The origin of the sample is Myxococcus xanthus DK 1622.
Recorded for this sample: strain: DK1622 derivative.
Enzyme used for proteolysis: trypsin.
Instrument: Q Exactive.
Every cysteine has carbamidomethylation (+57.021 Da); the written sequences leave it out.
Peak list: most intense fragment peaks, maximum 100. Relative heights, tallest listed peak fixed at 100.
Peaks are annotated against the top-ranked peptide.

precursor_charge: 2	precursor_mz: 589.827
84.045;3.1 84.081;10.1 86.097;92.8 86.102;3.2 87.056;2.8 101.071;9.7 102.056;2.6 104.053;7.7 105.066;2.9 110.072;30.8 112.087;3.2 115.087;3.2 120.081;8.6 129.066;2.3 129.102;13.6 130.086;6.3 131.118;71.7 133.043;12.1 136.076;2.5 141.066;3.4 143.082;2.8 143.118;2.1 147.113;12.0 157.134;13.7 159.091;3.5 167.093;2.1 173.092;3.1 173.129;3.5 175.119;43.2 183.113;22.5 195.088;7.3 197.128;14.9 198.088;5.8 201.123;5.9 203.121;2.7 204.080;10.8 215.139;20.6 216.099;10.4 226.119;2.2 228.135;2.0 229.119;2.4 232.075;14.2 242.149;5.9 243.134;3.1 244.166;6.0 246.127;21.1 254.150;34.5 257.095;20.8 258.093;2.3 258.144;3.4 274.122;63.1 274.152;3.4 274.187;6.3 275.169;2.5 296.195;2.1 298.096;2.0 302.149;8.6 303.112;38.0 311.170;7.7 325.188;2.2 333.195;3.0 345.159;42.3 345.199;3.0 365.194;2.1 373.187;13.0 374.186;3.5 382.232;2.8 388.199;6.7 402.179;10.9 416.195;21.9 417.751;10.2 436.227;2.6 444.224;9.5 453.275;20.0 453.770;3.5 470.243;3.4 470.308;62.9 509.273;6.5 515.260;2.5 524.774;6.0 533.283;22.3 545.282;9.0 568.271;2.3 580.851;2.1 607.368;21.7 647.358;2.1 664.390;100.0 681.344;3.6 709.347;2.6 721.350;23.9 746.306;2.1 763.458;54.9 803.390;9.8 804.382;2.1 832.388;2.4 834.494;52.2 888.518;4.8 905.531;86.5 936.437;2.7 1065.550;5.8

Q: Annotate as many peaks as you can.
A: 175.119 (y1) | 274.187 (y2) | 470.308 (y4) | 607.368 (y5) | 664.390 (y6) | 763.458 (y7) | 382.232 (y7²⁺) | 834.494 (y8) | 417.751 (y8²⁺) | 905.531 (y9) | 533.283 (y10²⁺) | 274.122 (b2) | 345.159 (b3) | 416.195 (b4) | 515.260 (b5) | 709.347 (b7) | 647.358 (y6-NH3) | 524.774 (y10-NH3²⁺) | 246.127 (a2) | 388.199 (a4) | 115.087 (int AA-CO) | 143.082 (int AA) | 167.093 (int GH-CO) | 195.088 (int GH) | 197.128 (int PV) | 204.080 (int CA-CO) | 228.135 (int AVG) | 232.075 (int CA) | 242.149 (int AAV) | 296.195 (int PVV) | 303.112 (int CAA) | 365.194 (int AVGH) | 402.179 (int CAAV) | 86.097 (Imm-L/I) | 110.072 (Imm-H) | 112.087 (Imm-R-NH3) | 133.043 (Imm-C(cam))

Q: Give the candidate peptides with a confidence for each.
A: LCAAVGHPVVR [near certain]

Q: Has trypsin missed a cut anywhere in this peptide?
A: Missed sites: 0.

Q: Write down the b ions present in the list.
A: b2, b3, b4, b5 and b7.

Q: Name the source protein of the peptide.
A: Pseudouridine synthase (rluB, Q1D5Q2), residues 195 to 205.